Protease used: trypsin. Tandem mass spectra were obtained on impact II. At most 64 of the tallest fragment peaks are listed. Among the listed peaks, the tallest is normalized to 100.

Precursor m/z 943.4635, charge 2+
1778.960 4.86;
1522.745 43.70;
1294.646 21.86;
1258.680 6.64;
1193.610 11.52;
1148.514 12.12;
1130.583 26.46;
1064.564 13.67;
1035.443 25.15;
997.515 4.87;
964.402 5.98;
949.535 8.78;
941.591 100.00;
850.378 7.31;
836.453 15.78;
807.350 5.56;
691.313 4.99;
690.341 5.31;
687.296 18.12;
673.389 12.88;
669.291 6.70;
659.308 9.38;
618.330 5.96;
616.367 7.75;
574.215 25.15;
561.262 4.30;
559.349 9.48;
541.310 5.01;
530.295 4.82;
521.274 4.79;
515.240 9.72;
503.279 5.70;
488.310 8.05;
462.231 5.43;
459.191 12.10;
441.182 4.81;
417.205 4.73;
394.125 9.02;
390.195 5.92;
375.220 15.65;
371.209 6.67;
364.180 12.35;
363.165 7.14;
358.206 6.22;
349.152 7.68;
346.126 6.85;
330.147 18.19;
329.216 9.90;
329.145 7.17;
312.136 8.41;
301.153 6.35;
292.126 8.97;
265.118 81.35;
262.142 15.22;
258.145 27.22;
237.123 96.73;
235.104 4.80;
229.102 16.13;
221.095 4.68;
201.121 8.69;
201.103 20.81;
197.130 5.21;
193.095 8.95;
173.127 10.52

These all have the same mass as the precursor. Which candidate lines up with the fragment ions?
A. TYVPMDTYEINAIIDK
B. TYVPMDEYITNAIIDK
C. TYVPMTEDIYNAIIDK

The answer is C, TYVPMTEDIYNAIIDK. Matched ions (b and y): 9 for A, 9 for B and 13 for C.

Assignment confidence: secure, 99%
Labelled peaks: 237.123 (a2); 262.142 (y2); 265.118 (b2); 312.136 (internal PMT-H2O); 330.147 (internal PMT); 346.126 (internal TED); 349.152 (internal YNA); 364.180 (b3); 375.220 (y3); 459.191 (internal PMTE); 488.310 (y4); 559.349 (y5); 574.215 (internal PMTED); 673.389 (y6); 836.453 (y7); 949.535 (y8); 1064.564 (y9); 1193.610 (y10); 1294.646 (y11); 1522.745 (y13)